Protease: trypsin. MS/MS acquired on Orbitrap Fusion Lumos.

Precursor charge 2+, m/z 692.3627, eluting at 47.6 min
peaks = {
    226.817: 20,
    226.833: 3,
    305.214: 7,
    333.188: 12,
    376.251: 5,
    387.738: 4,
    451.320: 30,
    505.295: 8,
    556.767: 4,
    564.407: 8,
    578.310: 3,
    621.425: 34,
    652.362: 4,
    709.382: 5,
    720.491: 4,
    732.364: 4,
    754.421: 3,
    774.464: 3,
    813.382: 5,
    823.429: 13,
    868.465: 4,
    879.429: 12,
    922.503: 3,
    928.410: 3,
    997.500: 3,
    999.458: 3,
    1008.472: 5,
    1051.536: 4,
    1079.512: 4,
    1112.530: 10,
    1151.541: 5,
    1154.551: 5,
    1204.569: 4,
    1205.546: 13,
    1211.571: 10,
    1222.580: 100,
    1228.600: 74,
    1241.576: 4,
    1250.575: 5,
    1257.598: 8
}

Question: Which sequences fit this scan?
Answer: (tmtpro)-AEFGNVESAR [firm]

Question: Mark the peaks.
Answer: b(5) 823.429, y(3) 333.188, y(8) 879.429, b(2) 505.295, intact tag 305.214, b(1) 376.251, y(9) 1008.472, b(4) 709.382, b(7) 1051.536, b(3) 652.362, y(7) 732.364, b(6) 922.503

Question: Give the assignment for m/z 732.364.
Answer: What appears at m/z 732.364 is y(7), namely the last 7 residues (GNVESAR), charge 1+.

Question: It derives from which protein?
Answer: Putative RNA-binding protein (rbpA, Q6MN64), residues 24 to 33.

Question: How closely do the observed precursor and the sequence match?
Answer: Theoretical m/z = 692.3630, thus error = -0.5 ppm.

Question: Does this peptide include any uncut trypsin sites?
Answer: No, none.